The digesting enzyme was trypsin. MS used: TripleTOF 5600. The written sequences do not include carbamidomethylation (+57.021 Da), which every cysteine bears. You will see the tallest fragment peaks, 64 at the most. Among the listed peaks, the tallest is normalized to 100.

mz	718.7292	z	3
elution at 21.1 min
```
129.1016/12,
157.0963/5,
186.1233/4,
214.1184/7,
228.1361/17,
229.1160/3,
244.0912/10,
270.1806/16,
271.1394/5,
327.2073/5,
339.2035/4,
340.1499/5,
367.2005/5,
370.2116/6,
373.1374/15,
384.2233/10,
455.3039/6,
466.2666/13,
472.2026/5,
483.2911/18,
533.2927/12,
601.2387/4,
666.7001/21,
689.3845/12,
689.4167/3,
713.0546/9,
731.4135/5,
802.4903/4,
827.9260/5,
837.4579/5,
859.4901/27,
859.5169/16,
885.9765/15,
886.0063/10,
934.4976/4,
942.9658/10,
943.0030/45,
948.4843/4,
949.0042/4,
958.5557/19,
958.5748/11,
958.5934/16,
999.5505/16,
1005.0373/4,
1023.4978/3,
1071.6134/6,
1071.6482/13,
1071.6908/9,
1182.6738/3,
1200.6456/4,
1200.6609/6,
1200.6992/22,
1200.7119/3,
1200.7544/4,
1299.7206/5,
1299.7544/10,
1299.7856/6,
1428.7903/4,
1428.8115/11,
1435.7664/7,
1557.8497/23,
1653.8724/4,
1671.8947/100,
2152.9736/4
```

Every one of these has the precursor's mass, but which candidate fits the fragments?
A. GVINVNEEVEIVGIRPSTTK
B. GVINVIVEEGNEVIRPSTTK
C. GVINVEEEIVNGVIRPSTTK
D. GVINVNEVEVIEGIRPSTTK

GVINVNEEVEIVGIRPSTTK, listed as A.

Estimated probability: 99%
Annotated peaks: a2 = 129.1016, b2 = 157.0963, int. NV-CO = 186.1233, int. NV = 214.1184, int. IN = 228.1361, int. EV = 229.1160, int. NE = 244.0912, b3 = 270.1806, b4-NH3 = 367.2005, int. NEE = 373.1374, b4 = 384.2233, b5-NH3 = 466.2666, int. VNEE = 472.2026, b5 = 483.2911, y5 = 533.2927, y18+++ = 666.7001, y6 = 689.3845, precursor-NH3+++ = 713.0546, y7 = 802.4903, y15-NH3++ = 827.9260, y8 = 859.4901, y16++ = 885.9765, y17-NH3++ = 934.4976, y17++ = 943.0030, y9 = 958.5748, y18++ = 999.5505, y10 = 1071.6482, y11-H2O = 1182.6738, y11 = 1200.6992, y12 = 1299.7544, y13 = 1428.8115, y14 = 1557.8497, y15-H2O = 1653.8724, y15 = 1671.8947